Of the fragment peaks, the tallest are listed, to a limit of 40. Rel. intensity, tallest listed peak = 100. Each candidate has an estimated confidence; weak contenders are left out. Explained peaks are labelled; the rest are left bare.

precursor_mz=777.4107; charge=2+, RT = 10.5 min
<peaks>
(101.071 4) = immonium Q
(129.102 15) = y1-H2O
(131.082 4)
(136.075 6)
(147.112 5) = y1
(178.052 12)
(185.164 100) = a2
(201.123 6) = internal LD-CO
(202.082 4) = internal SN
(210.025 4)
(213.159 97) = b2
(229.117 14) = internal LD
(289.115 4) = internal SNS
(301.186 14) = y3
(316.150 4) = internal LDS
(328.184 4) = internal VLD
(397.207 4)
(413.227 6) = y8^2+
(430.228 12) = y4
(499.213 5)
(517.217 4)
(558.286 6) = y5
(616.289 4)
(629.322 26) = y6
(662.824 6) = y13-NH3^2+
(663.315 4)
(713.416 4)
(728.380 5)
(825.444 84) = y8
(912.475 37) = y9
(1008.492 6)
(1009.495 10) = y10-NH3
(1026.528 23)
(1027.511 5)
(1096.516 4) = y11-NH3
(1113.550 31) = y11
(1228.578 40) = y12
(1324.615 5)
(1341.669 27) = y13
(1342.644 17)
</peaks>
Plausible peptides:
1. IVLDSNSPVAQEGPK, 99%
Mods: none
Elemental formula: C67H112N18O24
Monoisotopic mass: 1552.8097 Da
Mass error: -1.8 ppm
Intensity explained: 84%
Cleavages seen: 10 of 14
From protein: Uncharacterized protein (DDB_G0288477, Q54IW4)

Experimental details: The study covers Dictyostelium discoideum and Salmonella enterica subsp. enterica serovar Typhimurium str. 14028S. Conditions of this sample: fraction: gel slice 4. The digesting enzyme was trypsin. The mass spectrometer used was Q Exactive, with HCD as the fragmentation method.